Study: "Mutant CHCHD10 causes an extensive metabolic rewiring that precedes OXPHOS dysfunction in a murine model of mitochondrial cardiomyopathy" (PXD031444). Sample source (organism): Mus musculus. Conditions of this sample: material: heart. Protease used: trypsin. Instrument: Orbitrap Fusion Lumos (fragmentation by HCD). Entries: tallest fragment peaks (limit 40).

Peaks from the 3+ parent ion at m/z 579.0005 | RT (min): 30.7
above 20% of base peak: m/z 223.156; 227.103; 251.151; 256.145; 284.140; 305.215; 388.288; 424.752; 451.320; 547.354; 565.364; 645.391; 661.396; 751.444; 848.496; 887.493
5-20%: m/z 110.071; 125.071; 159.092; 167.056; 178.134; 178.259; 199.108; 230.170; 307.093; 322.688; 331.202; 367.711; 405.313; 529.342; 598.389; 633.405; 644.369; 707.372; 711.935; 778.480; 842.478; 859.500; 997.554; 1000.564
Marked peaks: 159.092 immonium W, 199.108 internal PE-CO, 227.103 internal PE, 256.145 internal PW-CO, 284.140 internal PW, 305.215 cleaved tag, 322.688 b_3-NH3++, 331.202 b_3++, 367.711 y_3-NH3++, 405.313 a_1, 424.752 y_4++, 451.320 y_1, 529.342 b_2-H2O, 547.354 b_2, 565.364 y_2, 633.405 a_3, 644.369 b_3-NH3, 661.396 b_3, 751.444 y_3, 848.496 y_4, 859.500 a_5, 887.493 b_5
Candidates, best first:
1. K(+304.21)NNPEPWNK(+304.21)	high, 85%
2. (+304.21)-KNNPEPWNK(+304.21)	very low, 5%
Precursor error: +5.0 ppm; Matched intensity: 67%; Cleavages seen: 6 of 8; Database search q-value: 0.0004